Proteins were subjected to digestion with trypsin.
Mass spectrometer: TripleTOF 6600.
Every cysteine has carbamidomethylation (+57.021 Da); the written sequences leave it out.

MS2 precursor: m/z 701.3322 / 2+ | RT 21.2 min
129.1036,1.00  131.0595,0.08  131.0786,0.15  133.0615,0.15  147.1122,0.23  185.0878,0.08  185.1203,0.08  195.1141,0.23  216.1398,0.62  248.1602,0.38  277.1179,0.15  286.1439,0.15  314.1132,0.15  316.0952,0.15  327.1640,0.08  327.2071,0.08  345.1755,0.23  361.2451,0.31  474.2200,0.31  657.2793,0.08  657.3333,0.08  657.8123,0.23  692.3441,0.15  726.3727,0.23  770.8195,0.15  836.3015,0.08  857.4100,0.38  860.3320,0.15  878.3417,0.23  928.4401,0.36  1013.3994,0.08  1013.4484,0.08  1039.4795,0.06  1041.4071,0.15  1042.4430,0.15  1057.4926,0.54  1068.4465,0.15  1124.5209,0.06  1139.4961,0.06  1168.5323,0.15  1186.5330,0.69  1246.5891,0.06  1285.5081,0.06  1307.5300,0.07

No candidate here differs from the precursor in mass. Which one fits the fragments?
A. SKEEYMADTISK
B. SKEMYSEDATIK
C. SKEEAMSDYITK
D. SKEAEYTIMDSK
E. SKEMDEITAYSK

C

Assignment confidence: almost certain
Assignments: 129.1036: y1-H2O | 147.1122: y1 | 248.1602: y2 | 327.1640: b3-H2O | 345.1755: b3 | 361.2451: y3 | 474.2200: b4 | 657.8123: y11++ | 726.3727: y6 | 857.4100: y7 | 860.3320: b8-H2O | 878.3417: b8 | 928.4401: y8 | 1039.4795: y9-H2O | 1041.4071: b9 | 1057.4926: y9 | 1168.5323: y10-H2O | 1186.5330: y10